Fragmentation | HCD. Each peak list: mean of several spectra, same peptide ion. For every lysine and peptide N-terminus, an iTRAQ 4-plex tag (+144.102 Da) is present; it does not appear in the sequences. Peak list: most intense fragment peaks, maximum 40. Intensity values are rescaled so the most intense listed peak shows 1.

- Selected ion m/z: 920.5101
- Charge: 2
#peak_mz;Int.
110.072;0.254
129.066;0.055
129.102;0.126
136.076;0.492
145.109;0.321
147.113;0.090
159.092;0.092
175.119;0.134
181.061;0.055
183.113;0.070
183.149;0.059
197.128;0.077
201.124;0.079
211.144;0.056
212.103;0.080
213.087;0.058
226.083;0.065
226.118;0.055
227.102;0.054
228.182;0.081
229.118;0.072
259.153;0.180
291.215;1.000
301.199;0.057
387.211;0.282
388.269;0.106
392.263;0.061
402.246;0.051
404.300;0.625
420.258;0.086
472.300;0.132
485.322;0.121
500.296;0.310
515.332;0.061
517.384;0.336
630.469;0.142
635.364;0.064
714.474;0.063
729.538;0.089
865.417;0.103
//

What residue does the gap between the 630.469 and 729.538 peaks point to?
The gap comes to 99.069. The residue that fits is valine (V), residue mass 99.068.

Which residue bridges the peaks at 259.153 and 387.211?
They sit 128.058 apart, and that matches glutamine (Q) (residue mass 128.059).

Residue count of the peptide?
Peptide length = 13 residues.

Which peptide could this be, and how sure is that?
#1 NQLYSDMDVIILK (prob. 99%)

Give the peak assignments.
- y1+, 291.215
- y2+, 404.300
- y3+, 517.384
- y4+, 630.469
- y5+, 729.538
- b1+, 259.153
- b2+, 387.211
- b3+, 500.296
- b6+, 865.417
- a3+, 472.300
- Y immonium, 136.076
- whole tag, 145.109

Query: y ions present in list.
y1, y2, y3, y4 and y5.

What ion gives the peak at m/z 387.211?
m/z 387.211 corresponds to b2+, i.e. the first 2 residues (NQ), charge 1+.

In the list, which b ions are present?
b1, b2, b3 and b6.